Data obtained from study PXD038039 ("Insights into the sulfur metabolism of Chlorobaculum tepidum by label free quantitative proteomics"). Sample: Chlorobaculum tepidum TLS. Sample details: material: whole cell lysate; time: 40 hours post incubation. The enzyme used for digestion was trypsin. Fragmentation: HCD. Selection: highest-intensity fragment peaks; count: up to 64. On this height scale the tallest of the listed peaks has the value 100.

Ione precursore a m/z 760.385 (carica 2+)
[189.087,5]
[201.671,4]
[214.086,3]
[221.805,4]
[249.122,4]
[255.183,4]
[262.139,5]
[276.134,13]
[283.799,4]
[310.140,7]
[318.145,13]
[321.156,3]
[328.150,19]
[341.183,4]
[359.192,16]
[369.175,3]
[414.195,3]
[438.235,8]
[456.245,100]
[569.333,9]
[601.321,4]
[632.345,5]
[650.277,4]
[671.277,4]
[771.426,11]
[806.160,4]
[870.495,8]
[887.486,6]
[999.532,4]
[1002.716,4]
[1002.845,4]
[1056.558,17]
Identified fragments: {"456.245": "y4", "1056.558": "y10", "359.192": "y3", "276.134": "int(FQ)", "318.145": "b3-H2O", "771.426": "y7", "569.333": "y5", "438.235": "y4-H2O", "870.495": "y8", "310.140": "int(PPD)", "262.139": "y2", "189.087": "b2", "650.277": "b6", "999.532": "y9", "341.183": "y3-H2O", "249.122": "int(TF)", "414.195": "int(QGEV)"}
Candidates, best first:
- STFQGEVTTLPPDK: very strong, 99%
PTMs: none
Molecular formula: C67H106N16O24
Matched intensity: 76%
Cleavages seen: 9 of 13
Source protein: 3-phosphoshikimate 1-carboxyvinyltransferase (aroA, Q8KB71)
Organism: Chlorobaculum tepidum
Precursor neutral mass: 1518.755 Da
Residues whose order the peaks leave open: S1-T2, F3-Q4, D13-K14